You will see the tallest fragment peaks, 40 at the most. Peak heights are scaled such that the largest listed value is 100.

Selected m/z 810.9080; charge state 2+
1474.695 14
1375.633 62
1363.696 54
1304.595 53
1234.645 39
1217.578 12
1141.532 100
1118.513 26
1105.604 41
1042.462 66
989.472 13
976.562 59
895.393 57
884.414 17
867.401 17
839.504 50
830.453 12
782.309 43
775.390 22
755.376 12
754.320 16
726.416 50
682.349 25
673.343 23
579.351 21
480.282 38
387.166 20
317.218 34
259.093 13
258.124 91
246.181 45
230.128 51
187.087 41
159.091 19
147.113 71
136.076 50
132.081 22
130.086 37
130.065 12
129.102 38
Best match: AWEEEHLFVYAVK (prob. 99%)
Mods: none
Chemical formula: C78H109N17O21
Matched intensity: 89%
From protein: Uncharacterized protein (SMACR_07494, A0A8S8ZU57)
Labelled peaks:
1474.695 14 = b(12)
1375.633 62 = b(11)
1363.696 54 = y(11)
1304.595 53 = b(10)
1234.645 39 = y(10)
1217.578 12 = ?
1141.532 100 = b(9)
1118.513 26 = ?
1105.604 41 = y(9)
1042.462 66 = b(8)
989.472 13 = ?
976.562 59 = y(8)
895.393 57 = b(7)
884.414 17 = ?
867.401 17 = a(7)
839.504 50 = y(7)
830.453 12 = ?
782.309 43 = b(6)
775.390 22 = y(12)++
755.376 12 = ?
754.320 16 = a(6)
726.416 50 = y(6)
682.349 25 = y(11)++
673.343 23 = y(11)-H2O++
579.351 21 = y(5)
480.282 38 = y(4)
387.166 20 = b(3)
317.218 34 = y(3)
259.093 13 = internal EE
258.124 91 = b(2)
246.181 45 = y(2)
230.128 51 = a(2)
187.087 41 = ?
159.091 19 = W immonium
147.113 71 = y(1)
136.076 50 = Y immonium
132.081 22 = ?
130.086 37 = y(1)-NH3
130.065 12 = ?
129.102 38 = y(1)-H2O

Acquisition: The sample comes from Sordaria macrospora. Sample conditions: strain: R19027 (wild type); genotype: wild type; genome: PRJNA391581; material: mycelium; time: 7 days; medium: BMM liquid medium; method: trypsin digestion, pH 8. The digesting enzyme was trypsin.